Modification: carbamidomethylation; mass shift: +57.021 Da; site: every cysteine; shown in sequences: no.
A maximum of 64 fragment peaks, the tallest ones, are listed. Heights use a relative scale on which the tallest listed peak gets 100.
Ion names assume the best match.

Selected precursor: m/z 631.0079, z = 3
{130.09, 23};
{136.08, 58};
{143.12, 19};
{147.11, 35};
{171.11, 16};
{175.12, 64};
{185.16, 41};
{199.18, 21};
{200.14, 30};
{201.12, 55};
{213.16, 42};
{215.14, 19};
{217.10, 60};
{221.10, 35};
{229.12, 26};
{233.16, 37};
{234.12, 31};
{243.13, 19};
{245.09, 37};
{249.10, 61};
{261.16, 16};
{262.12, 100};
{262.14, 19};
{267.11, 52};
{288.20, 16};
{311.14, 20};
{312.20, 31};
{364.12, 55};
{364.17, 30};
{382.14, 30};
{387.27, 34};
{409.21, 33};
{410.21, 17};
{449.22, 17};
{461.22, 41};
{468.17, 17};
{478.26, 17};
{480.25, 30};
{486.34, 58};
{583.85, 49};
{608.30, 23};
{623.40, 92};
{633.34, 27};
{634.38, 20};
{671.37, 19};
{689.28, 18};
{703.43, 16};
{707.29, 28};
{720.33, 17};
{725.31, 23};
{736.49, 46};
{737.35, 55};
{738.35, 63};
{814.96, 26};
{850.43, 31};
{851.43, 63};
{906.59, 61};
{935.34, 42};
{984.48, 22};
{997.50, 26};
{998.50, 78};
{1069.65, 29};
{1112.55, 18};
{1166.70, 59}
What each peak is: 175.12 is y1 | 288.20 is y2 | 387.27 is y3 | 486.34 is y4 | 623.40 is y5 | 312.20 is y5²⁺ | 736.49 is y6 | 906.59 is y8 | 1069.65 is y9 | 1166.70 is y10 | 583.85 is y10²⁺ | 634.38 is y11²⁺ | 267.11 is b2 | 382.14 is b3 | 725.31 is b6 | 249.10 is b2-H2O | 364.12 is b3-H2O | 707.29 is b6-H2O | 136.08 is immonium Y
Top candidate: EHDIETPYGLLHVVIR
Estimated confidence: 0.99
Alternatives: none in contention
Theoretical neutral mass: 1889.9999 Da; Error: +1.0 ppm; Cleavages seen: 12 of 15; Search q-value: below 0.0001; Protein match: Protein NDRG4 (Ndrg4, Q8BTG7); Taxon: Mus musculus; Precursor neutral mass: 1890.002 Da; Residues whose order the peaks leave open: E1-H2, I4-E5, G9-L10
Probable second peptide in the scan: FNFLEQAFDK, charge 2, m/z 629.81; its peaks: 147.11 is y1 | 262.12 is b2 | 262.14 is y2 | 409.21 is y3 | 480.25 is y4 | 737.35 is y6 | 850.43 is y7 | 997.50 is y8

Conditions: The sample originates from Mus musculus. Protease: trypsin. Spectra were recorded on Q Exactive Plus using HCD fragmentation.